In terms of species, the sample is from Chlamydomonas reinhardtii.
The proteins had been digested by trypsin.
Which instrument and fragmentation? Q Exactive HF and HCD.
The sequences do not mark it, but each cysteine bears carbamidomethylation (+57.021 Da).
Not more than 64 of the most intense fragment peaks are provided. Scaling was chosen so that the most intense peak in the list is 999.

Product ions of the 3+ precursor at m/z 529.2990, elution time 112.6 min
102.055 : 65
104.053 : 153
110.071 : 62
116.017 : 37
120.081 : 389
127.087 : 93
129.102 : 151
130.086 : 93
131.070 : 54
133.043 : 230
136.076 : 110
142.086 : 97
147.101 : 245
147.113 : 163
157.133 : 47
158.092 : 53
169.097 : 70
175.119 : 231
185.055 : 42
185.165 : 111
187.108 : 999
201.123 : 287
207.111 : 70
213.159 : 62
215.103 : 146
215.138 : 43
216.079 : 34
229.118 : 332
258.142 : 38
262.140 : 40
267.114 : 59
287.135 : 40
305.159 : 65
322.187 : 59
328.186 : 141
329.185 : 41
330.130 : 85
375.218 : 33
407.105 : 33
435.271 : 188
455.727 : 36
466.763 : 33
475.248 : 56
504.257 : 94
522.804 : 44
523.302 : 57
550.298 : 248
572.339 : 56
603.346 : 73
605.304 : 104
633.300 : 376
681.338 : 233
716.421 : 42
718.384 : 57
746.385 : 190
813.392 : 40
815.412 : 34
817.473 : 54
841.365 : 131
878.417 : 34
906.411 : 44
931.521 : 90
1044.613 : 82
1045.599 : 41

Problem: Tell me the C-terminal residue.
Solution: Lysine (K)

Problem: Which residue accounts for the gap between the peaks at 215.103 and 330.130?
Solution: The residue matching the gap of 115.027 is aspartate (D), residue mass 115.027.

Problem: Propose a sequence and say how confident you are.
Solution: DVDLVLNTIKDNVK
Confidence: 99%

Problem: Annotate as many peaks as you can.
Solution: {"y1-H2O": 129.10, "y1-NH3": 130.09, "y1": 147.11, "a2": 187.11, "b2": 215.10, "internal VDL": 328.19, "b3": 330.13, "y4": 475.25, "y9²⁺": 522.80, "precursor-H2O³⁺": 523.30, "y10²⁺": 572.34, "y5": 603.35, "y6": 716.42, "y7": 817.47, "y8": 931.52, "y9": 1044.61}

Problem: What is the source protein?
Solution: Dynein beta chain, flagellar outer arm (ODA4, Q39565), residues 807 to 820; the same sequence is also encoded elsewhere (other genes: 1).

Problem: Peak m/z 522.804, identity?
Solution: Assignment for m/z 522.804: y9²⁺, i.e. the last 9 residues (LNTIKDNVK), charge 2+.